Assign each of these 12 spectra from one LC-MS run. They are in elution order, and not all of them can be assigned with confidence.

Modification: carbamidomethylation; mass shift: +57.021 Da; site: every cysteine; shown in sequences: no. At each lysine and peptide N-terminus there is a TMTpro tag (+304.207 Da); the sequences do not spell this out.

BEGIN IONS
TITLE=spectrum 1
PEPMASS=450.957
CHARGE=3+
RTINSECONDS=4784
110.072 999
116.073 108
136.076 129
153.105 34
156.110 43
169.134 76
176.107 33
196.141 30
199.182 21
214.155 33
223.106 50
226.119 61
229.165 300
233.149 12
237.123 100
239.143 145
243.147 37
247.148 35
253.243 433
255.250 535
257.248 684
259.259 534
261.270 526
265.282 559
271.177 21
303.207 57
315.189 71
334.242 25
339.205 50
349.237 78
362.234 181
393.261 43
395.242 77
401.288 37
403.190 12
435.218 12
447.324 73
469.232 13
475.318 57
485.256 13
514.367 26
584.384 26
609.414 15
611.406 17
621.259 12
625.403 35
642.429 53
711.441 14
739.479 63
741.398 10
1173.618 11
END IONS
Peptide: GLHPQIIIR (80%)
Assignments: immonium H (110.072), b1 (362.234), a2 (447.324), y6 (739.479), b2 (475.318), y5 (642.429), y3 (401.288), y5-NH3 (625.403), y4 (514.367), a3 (584.384), a1 (334.242), y2-NH3 (271.177)

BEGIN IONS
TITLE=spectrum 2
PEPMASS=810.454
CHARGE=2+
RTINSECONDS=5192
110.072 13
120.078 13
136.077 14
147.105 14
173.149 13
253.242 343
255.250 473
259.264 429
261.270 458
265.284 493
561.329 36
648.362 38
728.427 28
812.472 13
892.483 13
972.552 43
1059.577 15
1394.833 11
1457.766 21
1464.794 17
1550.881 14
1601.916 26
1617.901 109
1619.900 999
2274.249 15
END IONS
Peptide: GAQSPFGGYK (75%)
Assignments: p (1619.900), y6 (972.552), b4 (648.362), b3 (561.329), y4 (728.427), y7 (1059.577), immonium Y (136.077), b6 (892.483)

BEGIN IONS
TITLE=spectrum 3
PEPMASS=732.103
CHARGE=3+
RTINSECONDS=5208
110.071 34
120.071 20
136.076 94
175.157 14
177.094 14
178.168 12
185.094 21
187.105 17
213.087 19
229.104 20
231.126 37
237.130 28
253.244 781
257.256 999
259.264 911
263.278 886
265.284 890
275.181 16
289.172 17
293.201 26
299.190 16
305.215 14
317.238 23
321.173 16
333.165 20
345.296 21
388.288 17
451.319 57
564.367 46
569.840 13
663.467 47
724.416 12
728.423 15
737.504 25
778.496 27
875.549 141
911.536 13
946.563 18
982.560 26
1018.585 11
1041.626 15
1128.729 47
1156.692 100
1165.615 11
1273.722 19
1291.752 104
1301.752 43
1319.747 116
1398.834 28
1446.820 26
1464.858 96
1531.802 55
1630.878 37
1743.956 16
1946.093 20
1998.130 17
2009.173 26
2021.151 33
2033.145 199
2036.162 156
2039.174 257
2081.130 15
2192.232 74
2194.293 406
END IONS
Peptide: KSSGTSYPDVLK (80%)
Assignments: y5 (875.549), b7 (1319.747), b6 (1156.692), immonium Y (136.076), y1 (451.319), b9 (1531.802), y3 (663.467), b7-H2O (1301.752), b10 (1630.878), y4 (778.496), b1 (737.504), b11 (1743.956), whole tag (305.215), b6-H2O++ (569.840)

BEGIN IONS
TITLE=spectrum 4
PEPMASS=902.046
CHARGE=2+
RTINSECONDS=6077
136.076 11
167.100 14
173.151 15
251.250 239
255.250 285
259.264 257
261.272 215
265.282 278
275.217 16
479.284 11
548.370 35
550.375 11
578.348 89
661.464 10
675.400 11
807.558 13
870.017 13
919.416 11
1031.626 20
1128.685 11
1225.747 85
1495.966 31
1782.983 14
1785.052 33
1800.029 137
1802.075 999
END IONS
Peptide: SSVPPPSVSLPK (90%)
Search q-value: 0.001
Assignments: b3 (578.348), y9 (1225.747), y2 (548.370), y7 (1031.626), b4 (675.400), y8 (1128.685), b2 (479.284), y3 (661.464)

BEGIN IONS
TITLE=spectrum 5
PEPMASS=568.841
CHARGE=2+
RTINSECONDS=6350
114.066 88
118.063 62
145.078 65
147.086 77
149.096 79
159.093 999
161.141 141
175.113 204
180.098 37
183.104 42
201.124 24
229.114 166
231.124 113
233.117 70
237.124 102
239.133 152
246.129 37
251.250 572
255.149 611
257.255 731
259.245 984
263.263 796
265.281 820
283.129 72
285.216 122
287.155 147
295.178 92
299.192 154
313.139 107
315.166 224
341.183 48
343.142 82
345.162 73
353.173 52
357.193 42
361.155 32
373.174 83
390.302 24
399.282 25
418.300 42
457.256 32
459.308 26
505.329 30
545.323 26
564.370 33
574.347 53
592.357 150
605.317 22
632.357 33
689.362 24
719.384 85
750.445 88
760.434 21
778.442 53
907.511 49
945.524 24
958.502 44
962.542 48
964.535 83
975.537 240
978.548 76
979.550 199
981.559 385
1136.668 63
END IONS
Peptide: ISSWLAR (30%)
Assignments: immonium W (159.093), b3 (592.357), a4 (750.445), y6 (719.384), p (1136.668), b4 (778.442), b3-H2O (574.347), b1 (418.300), y5 (632.357), a3 (564.370), b2 (505.329), y4 (545.323), a1 (390.302), b4-H2O (760.434)

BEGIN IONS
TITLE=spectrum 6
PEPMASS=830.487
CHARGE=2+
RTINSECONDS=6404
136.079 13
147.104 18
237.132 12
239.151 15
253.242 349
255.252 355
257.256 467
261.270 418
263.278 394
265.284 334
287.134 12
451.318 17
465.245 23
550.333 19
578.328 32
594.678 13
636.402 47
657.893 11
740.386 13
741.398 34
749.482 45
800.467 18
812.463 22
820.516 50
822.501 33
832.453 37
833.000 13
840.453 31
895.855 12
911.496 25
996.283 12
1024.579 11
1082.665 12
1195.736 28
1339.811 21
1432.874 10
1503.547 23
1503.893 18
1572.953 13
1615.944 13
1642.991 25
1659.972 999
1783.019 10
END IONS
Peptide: CIYVAIGQK (90%)
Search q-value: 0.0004
Assignments: p (1659.972), y5 (820.516), y3 (636.402), y4 (749.482), b3 (741.398), b2 (578.328), b4 (840.453), y8 (1195.736), b5 (911.496), b1 (465.245), a4 (812.463), a2 (550.333), y1 (451.318), y7 (1082.665), b6 (1024.579)

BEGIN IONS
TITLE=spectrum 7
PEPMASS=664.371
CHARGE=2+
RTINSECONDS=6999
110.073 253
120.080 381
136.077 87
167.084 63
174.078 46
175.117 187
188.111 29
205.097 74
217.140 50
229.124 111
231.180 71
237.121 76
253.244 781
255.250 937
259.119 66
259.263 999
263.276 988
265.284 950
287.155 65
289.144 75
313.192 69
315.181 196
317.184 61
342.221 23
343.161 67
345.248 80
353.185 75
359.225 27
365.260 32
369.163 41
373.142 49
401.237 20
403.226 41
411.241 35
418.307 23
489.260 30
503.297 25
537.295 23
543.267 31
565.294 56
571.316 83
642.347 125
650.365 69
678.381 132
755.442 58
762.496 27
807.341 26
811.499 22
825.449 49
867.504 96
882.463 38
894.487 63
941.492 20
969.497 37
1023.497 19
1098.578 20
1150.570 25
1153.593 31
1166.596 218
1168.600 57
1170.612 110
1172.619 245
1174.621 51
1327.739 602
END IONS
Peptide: EMLFGSLAR (85%)
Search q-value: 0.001
Assignments: p (1327.739), immonium F (120.080), y1 (175.117), b3 (678.381), y6 (650.365), y8 (894.487), b2 (565.294), b4 (825.449), b5 (882.463), b6 (969.497), y5 (503.297), a2 (537.295)

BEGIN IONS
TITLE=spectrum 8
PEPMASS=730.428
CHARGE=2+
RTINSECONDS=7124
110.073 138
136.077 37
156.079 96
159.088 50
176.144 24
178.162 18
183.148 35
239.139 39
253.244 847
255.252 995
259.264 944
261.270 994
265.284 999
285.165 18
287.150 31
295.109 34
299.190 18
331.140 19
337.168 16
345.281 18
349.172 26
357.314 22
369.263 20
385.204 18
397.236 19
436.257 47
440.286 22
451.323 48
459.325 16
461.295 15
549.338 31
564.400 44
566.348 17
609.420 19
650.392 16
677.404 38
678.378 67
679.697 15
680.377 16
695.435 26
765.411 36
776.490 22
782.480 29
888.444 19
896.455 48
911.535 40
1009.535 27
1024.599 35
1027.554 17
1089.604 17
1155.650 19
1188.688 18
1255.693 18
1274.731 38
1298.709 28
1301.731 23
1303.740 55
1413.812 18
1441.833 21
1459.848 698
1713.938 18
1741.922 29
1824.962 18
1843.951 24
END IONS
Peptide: MLESMIK (75%)
Assignments: p (1459.848), b3 (678.378), y1 (451.323), b5 (896.455), b1 (436.257), y2 (564.400), y5 (911.535), b4 (765.411), y6 (1024.599), b2 (549.338), y4 (782.480), b6 (1009.535), y3 (695.435), a3 (650.392)

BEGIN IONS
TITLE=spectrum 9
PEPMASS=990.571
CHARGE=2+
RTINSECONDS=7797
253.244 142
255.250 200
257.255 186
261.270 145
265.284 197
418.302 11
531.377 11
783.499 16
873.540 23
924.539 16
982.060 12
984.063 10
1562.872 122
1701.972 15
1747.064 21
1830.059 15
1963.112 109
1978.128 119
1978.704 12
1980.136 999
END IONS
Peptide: ILNVEWAKPSTN (85%)
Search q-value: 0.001
Assignments: y11 (1562.872), b5 (873.540), b10 (1747.064), b11++ (924.539), b11-H2O (1830.059), p-NH3++ (982.060), b1 (418.302), b2 (531.377)

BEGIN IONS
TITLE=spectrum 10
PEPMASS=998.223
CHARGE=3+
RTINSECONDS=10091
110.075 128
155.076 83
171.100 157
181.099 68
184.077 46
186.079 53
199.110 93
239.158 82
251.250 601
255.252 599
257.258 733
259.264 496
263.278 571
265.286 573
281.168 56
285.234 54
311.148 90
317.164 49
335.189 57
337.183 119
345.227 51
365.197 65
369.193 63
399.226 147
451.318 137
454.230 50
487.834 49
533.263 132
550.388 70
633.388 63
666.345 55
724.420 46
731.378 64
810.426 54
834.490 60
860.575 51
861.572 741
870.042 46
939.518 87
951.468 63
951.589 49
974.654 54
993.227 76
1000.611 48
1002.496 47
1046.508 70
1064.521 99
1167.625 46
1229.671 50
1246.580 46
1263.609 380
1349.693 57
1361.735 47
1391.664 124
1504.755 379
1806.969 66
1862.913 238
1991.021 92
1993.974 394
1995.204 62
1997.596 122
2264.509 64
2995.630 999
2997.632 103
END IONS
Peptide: SNENDSLQAQLINMGVIPTLVK (90%)
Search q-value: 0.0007
Assignments: y5 (861.572), b9 (1263.609), b11 (1504.755), b14 (1862.913), y1 (451.318), b10 (1391.664), b7 (1064.521), b7-H2O (1046.508), y2 (550.388), y6 (974.654), y6++ (487.834), b9-NH3 (1246.580)

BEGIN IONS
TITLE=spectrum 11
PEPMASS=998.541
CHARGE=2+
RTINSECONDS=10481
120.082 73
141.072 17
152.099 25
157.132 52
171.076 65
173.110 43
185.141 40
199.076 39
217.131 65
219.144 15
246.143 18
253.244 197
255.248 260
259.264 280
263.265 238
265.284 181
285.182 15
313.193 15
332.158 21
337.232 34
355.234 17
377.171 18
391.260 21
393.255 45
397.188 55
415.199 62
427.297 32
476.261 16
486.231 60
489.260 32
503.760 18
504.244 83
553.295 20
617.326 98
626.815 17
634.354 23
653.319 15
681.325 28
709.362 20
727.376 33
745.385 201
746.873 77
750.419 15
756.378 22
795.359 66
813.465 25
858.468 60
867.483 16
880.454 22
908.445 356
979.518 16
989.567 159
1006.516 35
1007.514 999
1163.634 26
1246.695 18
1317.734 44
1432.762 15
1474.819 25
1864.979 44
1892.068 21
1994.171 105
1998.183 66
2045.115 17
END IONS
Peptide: SCENLVPFSTALQLL (65%)
Assignments: b6 (1007.514), b5 (908.445), y9 (989.567), int. PFSTAL (617.326), int. PFSTA (504.244), immonium F (120.082), b4 (795.359), b14 (1864.979), b3 (681.325), a5 (880.454), int. PFS (332.158), y3-H2O (355.234), a6 (979.518), a3 (653.319)

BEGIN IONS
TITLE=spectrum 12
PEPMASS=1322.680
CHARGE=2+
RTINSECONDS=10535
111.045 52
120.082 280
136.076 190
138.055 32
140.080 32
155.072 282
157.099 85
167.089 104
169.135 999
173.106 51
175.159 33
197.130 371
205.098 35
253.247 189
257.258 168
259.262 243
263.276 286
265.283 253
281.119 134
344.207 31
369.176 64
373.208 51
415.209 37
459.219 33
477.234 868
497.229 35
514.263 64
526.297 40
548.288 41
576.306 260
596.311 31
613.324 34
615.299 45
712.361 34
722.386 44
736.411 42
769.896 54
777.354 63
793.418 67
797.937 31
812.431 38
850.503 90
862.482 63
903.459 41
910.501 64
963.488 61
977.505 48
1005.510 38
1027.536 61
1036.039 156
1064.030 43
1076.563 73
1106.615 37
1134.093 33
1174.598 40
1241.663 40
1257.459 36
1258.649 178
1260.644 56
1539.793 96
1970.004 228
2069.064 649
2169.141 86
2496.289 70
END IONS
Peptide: FDGILGMGYPSISVNNVVPVFD (80%)
Assignments: y4 (477.234), b17 (2069.064), immonium F (120.082), y5 (576.306), b16 (1970.004), immonium Y (136.076), b9 (1258.649), b5 (850.503), y8 (903.459), y4-H2O (459.219)

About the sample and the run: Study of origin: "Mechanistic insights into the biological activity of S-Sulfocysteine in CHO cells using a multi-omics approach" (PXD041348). Source organism: Cricetulus griseus. Experimental condition: run type: fraction series; strain: CHO-K1 GS; material: cells; extract: tryptic peptides, high pH reversed-phase fraction; fraction: fraction 4. Protease for the digest: trypsin. Tandem mass spectra were obtained on timsTOF Pro.